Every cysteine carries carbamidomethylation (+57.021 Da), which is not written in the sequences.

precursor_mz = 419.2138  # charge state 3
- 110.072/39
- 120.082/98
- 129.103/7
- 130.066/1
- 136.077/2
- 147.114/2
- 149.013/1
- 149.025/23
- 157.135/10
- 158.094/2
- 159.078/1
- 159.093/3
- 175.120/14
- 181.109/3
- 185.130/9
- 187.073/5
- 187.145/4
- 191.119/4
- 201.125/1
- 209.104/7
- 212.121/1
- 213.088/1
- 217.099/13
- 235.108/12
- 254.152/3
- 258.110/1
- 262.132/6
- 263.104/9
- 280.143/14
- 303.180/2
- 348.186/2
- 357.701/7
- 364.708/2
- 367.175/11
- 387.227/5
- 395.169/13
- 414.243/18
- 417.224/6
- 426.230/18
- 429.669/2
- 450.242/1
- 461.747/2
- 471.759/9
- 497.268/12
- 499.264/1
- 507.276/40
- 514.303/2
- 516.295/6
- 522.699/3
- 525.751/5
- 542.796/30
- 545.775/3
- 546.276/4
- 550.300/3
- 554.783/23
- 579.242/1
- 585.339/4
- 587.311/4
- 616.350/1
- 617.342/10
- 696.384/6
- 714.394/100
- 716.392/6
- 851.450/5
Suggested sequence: FDAAHPTNVQR
Confidence: 99%
Also possible: none close
Elemental formula: C54H82N18O17
Theoretical neutral mass: 1254.6105 Da
Intensity explained: 63%
Bonds covered: 9 of 10
Protein: Catenin beta-1 (CTNNB1, P35222)
Precursor neutral mass: 1254.620 Da
Stretches of unproven order: N8-V9
Fragment annotation: {"175.12": "y1", "303.18": "y2", "516.30": "y4", "617.34": "y5", "714.39": "y6", "357.70": "y6²⁺", "851.45": "y7", "426.23": "y7²⁺", "461.75": "y8²⁺", "497.27": "y9²⁺", "554.78": "y10²⁺", "263.10": "b2", "158.09": "y1-NH3", "499.26": "y4-NH3", "696.38": "y6-H2O", "417.22": "y7-H2O²⁺", "545.78": "y10-H2O²⁺", "235.11": "a2", "159.08": "DA-CO internal", "181.11": "AH-CO internal", "187.07": "DA internal", "209.10": "AH internal", "258.11": "DAA internal", "280.14": "AAH internal", "395.17": "DAAH internal", "110.07": "H immonium", "120.08": "F immonium"}

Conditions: The sample originates from Homo sapiens. Peptide fragmentation: HCD.